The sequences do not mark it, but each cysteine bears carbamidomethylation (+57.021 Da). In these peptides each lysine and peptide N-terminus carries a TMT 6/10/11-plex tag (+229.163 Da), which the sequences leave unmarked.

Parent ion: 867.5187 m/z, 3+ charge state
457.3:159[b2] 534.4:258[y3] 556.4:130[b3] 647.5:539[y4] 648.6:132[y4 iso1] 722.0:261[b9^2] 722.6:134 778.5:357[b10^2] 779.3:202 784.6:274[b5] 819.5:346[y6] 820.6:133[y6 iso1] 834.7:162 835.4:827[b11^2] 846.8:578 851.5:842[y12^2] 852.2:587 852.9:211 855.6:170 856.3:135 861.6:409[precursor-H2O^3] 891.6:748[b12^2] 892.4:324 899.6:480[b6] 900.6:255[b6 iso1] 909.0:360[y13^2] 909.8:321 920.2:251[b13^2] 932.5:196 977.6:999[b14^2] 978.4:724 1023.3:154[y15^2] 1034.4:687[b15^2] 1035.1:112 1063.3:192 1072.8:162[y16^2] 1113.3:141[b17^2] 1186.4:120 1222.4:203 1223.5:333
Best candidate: NIVLDDGKEILLGDLGTK, 0.99
PTMs: only the fixed ones | Elemental formula: C108[13C]12H205N24[15N]3O35 | Theoretical neutral mass: 2599.5405 Da | Error: -2.4 ppm | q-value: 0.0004 | Protein: Cofilin 1 (CFL1, A0A671TTS1) | Location: 101-118 | Protein's organism: Sparus aurata | Neutral mass: 2599.534 Da | Order taken from the database: N1-I2, L4-D5, G7-E9, G16-T17

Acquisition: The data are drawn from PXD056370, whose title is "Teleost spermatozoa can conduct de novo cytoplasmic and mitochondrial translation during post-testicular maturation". Source species: Sparus aurata. Proteins were proteolysed with trypsin. The fragments were produced by CID. Fragments were measured at unit resolution, so match them within 0.5 m/z.